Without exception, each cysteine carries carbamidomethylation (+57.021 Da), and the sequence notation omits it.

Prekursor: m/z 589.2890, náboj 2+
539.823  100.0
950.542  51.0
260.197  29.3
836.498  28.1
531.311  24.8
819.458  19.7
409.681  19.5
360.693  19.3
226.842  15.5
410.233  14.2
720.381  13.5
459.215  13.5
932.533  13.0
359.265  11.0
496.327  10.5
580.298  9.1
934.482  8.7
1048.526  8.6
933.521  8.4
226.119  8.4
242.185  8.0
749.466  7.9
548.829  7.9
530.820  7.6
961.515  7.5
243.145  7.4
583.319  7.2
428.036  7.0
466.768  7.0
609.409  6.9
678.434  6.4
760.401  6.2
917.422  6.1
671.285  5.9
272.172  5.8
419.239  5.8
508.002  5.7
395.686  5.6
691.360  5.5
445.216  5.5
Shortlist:
- ASQMHYELAK (60%)
Observed mass: 1176.563 Da
Peak assignments: y6 (760.401)

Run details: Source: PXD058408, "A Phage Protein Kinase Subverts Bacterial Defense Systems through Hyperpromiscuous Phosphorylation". The sample derives from Escherichia coli. Experimental condition: material: cells. The proteins were cleaved with trypsin. Frag. method: HCD.